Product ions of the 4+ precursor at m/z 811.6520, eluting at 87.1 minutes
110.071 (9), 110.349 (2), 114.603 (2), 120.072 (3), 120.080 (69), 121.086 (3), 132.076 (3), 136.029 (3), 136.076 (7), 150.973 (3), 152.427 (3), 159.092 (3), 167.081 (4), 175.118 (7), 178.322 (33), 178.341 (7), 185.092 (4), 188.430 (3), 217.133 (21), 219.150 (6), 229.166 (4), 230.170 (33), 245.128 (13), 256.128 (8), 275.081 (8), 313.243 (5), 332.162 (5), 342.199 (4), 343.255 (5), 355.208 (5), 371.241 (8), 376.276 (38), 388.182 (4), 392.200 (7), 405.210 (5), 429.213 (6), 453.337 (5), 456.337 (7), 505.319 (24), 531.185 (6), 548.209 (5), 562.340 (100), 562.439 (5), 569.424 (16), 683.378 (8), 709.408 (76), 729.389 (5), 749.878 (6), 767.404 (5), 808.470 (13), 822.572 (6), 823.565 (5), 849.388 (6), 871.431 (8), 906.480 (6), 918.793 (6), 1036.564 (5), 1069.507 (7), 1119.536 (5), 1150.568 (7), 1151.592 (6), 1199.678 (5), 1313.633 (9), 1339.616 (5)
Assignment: SSVNC[Carbamidomethyl]PFSSQDMK[TMT6plex]YPSPFFVFGEK[TMT6plex] - fairly high, 90%
Mods: carbamidomethylation on C5, a TMT 6/10/11-plex tag on K13 and a TMT 6/10/11-plex tag on K24
Molecular formula: C143[13C]8H221N31[15N]2O42S2
Precursor mass error: -1.0 ppm
Share of listed intensity explained: 66%
Bond coverage: 9 of 23
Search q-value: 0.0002
From protein: ATP-dependent RNA helicase A (DHX9, Q08211)
Precursor neutral mass: 3242.579 Da
Stretches of unproven order: S1-N4, P6-K13, Y14-S16, P17-F19
Ion assignments: 120.080 = immonium F | 121.086 = immonium F 13C | 136.076 = immonium Y | 167.081 = internal PS-18 | 185.092 = internal PS | 217.133 = internal PF-28 | 230.170 = intact tag | 245.128 = internal PF | 256.128 = b3-18 | 275.081 = internal NC[Carbamidomethyl] | 332.162 = internal PFS | 355.208 = y4(2+) | 376.276 = y1 | 388.182 = b4 | 429.213 = internal PSPF | 505.319 = y2 | 531.185 = b5-17 | 548.209 = b5 | 562.340 = y3 | 683.378 = y10-18(2+) | 709.408 = y4 | 808.470 = y5 | 849.388 = b13(2+) | 1199.678 = y8

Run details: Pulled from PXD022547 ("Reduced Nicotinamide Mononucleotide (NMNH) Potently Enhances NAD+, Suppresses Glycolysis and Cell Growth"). Origin (species): Homo sapiens. Recorded for this sample: material: cultured cells. Peptides were generated by digestion with trypsin. MS instrument: Orbitrap Fusion Lumos | fragmentation: HCD.